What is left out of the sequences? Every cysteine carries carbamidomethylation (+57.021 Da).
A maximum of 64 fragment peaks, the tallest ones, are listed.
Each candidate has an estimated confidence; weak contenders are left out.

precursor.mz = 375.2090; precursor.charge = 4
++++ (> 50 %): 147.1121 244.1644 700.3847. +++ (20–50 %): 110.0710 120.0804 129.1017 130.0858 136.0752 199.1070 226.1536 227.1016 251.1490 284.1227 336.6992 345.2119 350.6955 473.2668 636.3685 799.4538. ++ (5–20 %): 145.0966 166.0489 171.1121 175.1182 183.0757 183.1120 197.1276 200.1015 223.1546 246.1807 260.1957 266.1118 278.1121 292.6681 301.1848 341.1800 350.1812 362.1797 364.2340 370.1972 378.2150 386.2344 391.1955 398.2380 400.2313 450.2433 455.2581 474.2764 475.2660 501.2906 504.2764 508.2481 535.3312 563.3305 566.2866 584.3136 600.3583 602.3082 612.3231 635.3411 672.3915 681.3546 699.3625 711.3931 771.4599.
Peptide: AQLHLHVPEGATPK, probability 99%
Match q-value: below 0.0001
Order not fixed by the main ion series: A1-Q2, L3-H4, G10-A11
Explained peaks: 110.0710 immonium H | 129.1017 y(1)-18 | 130.0858 y(1)-17 | 147.1121 y(1) | 171.1121 int. TP-28 | 183.0757 b(2)-17 | 197.1276 int. VP | 199.1070 int. TP | 200.1015 b(2) | 223.1546 int. LH-28 | 226.1536 y(2)-18 | 227.1016 int. PE | 244.1644 y(2) | 251.1490 int. LH | 266.1118 int. PEG-18 | 284.1227 int. PEG | 341.1800 y(7)-18^2+ | 345.2119 y(3) | 350.1812 y(7)^2+ | 350.6955 b(6)^2+ | 364.2340 int. LHL | 398.2380 y(4)-18 | 400.2313 b(7)^2+ | 450.2433 b(4) | 455.2581 y(5)-18 | 473.2668 y(5) | 501.2906 int. LHLH | 504.2764 b(9)-18^2+ | 535.3312 a(5) | 563.3305 b(5) | 584.3136 y(11)-18^2+ | 602.3082 y(6) | 672.3915 a(6) | 681.3546 y(7)-18 | 699.3625 y(7) | 700.3847 b(6) | 771.4599 a(7) | 799.4538 b(7)

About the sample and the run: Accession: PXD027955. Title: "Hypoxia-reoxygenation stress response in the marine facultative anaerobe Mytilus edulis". The sample under study is from Mytilus edulis. Sample conditions: material: digestive gland mitochondria; extract: phosphoprotein enrichment; treatment: hypoxia-reoxygenation (10 min anoxia, 15 min reoxygenation). Digest: trypsin. Instrument of acquisition: Q Exactive.